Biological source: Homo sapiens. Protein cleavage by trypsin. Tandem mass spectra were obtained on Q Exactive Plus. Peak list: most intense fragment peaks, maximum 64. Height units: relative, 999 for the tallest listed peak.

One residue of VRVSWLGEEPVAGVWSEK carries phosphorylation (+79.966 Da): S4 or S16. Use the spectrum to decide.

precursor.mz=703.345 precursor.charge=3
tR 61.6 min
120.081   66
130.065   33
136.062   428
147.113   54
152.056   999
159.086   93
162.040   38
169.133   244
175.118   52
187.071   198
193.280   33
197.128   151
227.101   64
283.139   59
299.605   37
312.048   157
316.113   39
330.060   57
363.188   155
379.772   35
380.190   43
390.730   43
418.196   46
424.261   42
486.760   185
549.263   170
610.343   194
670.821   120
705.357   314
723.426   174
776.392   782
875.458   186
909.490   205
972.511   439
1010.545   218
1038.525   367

The ions y6+ at 705.357, y7+ at 776.392 and y9+ at 972.511 fit S4 and not S16. The site turns out to be S4: VRVS[Phospho]WLGEEPVAGVWSEK.

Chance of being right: 99%
Fragment matches:
120.081,b2-NH3++
147.113,y1+
169.133,internal PV-CO
187.071,internal GE
197.128,internal PV
227.101,internal EP
316.113,internal GEE
363.188,y3+
380.190,y7-NH3++
390.730,b7-H3PO4++
424.261,b4-H3PO4+
486.760,y9++
549.263,y4+
610.343,b5-H3PO4+
705.357,y6+
723.426,b6-H3PO4+
776.392,y7+
875.458,y8+
909.490,b8-H3PO4+
972.511,y9+
1038.525,b9-H3PO4+